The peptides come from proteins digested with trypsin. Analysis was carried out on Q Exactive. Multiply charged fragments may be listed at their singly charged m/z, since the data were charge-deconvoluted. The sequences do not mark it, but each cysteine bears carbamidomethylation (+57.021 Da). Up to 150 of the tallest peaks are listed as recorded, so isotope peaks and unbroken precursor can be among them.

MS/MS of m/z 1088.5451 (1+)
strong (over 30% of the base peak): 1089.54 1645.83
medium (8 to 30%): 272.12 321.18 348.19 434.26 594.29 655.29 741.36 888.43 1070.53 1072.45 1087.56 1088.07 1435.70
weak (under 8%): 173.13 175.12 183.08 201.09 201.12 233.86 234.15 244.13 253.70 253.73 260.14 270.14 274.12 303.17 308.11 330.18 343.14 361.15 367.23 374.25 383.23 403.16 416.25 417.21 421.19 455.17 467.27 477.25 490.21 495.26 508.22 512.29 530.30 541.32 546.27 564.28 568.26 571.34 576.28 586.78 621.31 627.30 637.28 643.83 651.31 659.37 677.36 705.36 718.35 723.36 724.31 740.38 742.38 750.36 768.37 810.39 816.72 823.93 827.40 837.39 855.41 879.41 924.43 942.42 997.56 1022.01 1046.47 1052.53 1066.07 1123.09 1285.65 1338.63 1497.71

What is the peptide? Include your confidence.
- SLFFCLSSK - 99%

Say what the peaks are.
234.15 y2, 321.18 y3, 434.26 y4, 594.29 y5, 741.36 y6, 888.43 y7, 201.12 b2, 348.19 b3, 495.26 b4, 655.29 b5, 768.37 b6, 855.41 b7, 416.25 y4-H2O, 576.28 y5-H2O, 477.25 b4-H2O, 637.28 b5-H2O, 750.36 b6-H2O, 837.39 b7-H2O, 924.43 b8-H2O, 173.13 a2, 467.27 a4, 627.30 a5, 740.38 a6, 1070.53 prec-H2O, 274.12 int. CL, 308.11 int. FC, 343.14 int. CLS-H2O, 361.15 int. CLS, 421.19 int. FCL, 455.17 int. FFC, 508.22 int. FCLS, 568.26 int. LFFC

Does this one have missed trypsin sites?
Missed sites: 0.